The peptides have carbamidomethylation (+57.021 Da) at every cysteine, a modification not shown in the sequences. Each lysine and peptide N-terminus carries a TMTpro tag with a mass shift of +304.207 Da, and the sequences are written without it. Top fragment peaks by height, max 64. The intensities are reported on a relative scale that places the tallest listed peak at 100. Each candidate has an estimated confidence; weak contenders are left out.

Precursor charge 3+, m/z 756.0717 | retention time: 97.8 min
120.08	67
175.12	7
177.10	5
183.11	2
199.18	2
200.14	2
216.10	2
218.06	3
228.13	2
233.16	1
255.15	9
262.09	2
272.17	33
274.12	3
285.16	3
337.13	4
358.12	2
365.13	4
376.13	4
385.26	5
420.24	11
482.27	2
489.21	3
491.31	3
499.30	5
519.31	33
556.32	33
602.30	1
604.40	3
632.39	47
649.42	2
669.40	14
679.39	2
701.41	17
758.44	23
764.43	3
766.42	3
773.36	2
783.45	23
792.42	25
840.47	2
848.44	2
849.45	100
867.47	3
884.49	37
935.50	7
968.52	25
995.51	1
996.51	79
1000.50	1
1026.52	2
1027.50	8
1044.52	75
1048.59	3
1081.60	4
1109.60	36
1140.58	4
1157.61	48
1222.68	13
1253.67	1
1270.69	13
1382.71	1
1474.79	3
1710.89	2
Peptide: DVLCGFLLCTNIGNIPR
Assignment confidence: 99%
Modifications: only the fixed ones | Elemental formula: C93[13C]7H165N25[15N]2O28S2 | Precursor error: -0.1 ppm | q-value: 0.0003 | Neutral mass: 2265.193 Da
Interpreted peaks:
120.08	67 (imm. F)
175.12	7 (y1)
177.10	5 (none)
183.11	2 (none)
199.18	2 (none)
200.14	2 (int(NI-CO))
216.10	2 (int(TN))
218.06	3 (int(CG))
228.13	2 (int(NI))
233.16	1 (none)
255.15	9 (y2-NH3)
262.09	2 (int(CT))
272.17	33 (y2)
274.12	3 (int(LC))
285.16	3 (int(NIG))
337.13	4 (none)
358.12	2 (int(CTN-H2O))
365.13	4 (int(CGF))
376.13	4 (int(CTN))
385.26	5 (y3)
420.24	11 (b1)
482.27	2 (y4-NH3)
489.21	3 (int(LCTN))
491.31	3 (a2)
499.30	5 (y4)
519.31	33 (b2)
556.32	33 (y5)
602.30	1 (none)
604.40	3 (a3)
632.39	47 (b3)
649.42	2 (none)
669.40	14 (y6)
679.39	2 (none)
701.41	17 (none)
758.44	23 (none)
764.43	3 (a4)
766.42	3 (y7-NH3)
773.36	2 (none)
783.45	23 (y7)
792.42	25 (b4)
840.47	2 (none)
848.44	2 (none)
849.45	100 (b5)
867.47	3 (y8-NH3)
884.49	37 (y8)
935.50	7 (none)
968.52	25 (a6)
995.51	1 (none)
996.51	79 (b6)
1000.50	1 (none)
1026.52	2 (y9-H2O)
1027.50	8 (y9-NH3)
1044.52	75 (y9)
1048.59	3 (none)
1081.60	4 (a7)
1109.60	36 (b7)
1140.58	4 (y10-NH3)
1157.61	48 (y10)
1222.68	13 (b8)
1253.67	1 (y11-NH3)
1270.69	13 (y11)
1382.71	1 (b9)
1474.79	3 (y13)
1710.89	2 (b12)

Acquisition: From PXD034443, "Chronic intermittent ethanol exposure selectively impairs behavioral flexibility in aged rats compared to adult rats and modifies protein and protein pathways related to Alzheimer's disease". This one is from Rattus norvegicus. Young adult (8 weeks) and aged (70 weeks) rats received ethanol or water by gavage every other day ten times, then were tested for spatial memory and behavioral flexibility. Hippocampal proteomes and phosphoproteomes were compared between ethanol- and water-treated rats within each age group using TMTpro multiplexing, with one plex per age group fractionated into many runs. Sample details: material: hippocampus; time: young adult (8 weeks old at start); tmt mix: ethanol gavage and water gavage rats; fraction: 19. Protease used: trypsin. Instrument | Q Exactive HF.